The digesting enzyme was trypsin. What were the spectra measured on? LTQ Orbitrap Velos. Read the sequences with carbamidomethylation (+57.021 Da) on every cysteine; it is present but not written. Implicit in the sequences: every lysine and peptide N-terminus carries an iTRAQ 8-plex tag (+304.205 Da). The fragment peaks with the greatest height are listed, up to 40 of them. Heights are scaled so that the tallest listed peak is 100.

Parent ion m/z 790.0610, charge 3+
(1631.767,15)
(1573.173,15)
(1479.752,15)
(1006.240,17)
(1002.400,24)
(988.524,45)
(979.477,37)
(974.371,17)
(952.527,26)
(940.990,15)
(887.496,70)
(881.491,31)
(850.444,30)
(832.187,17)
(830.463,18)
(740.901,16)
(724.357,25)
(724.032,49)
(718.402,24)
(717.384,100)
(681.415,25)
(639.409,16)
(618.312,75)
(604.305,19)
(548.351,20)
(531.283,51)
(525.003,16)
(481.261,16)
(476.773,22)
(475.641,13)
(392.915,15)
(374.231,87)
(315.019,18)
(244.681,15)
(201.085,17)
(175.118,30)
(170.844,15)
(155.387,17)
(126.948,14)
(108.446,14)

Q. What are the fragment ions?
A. 175.12 -> y1+, 201.09 -> internal-AE, 531.28 -> y5+, 618.31 -> y6+, 681.42 -> b4-H3PO4+, 717.38 -> y7+, 830.46 -> y8+, 850.44 -> b5+, 881.49 -> b6-H3PO4+, 887.50 -> y9+, 952.53 -> b7-H3PO4+, 979.48 -> b6+, 988.52 -> y10+

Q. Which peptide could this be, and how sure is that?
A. S[+79.9663]PPLAEAENSTGIVSPSTAR (near certain)

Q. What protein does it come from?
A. Uncharacterized protein (PHATRDRAFT_42689, B7FP70), residues 427 to 446.

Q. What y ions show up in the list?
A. y1, y5, y6, y7, y8, y9 and y10.